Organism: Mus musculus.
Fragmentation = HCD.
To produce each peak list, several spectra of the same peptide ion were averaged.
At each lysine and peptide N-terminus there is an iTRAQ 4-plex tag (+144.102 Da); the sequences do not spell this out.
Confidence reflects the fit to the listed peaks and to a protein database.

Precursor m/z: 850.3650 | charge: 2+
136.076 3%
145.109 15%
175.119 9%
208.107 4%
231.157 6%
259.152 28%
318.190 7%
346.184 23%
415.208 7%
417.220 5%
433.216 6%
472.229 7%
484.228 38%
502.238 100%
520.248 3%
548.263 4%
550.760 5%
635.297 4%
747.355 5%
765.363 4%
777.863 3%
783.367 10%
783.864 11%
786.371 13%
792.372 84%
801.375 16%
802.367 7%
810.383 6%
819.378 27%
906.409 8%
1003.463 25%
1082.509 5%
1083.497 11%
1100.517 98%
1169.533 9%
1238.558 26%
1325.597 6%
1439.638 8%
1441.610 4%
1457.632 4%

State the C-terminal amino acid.
The residue is arginine (R).

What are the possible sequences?
NSSS(+79.97)PPSPSSMNQR - 98%

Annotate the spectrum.
whole tag 145.109; y1 175.119; a1 231.157; b1 259.152; a2 318.190; b2 346.184; b3-18 415.208; y3 417.220; b3 433.216; y9^2+ 502.238; y4 548.263; y10^2+ 550.760; y5 635.297; precursor-98^2+ 801.375; y7 819.378; y8 906.409; y9 1003.463; y10-18 1082.509; y10-17 1083.497; y10 1100.517; y11-98 1169.533

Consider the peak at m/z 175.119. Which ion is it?
The peak at m/z 175.119 is y1: the last residue (R), charge 1+.

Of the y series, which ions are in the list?
y1, y3, y4, y5, y7, y8, y9 and y10.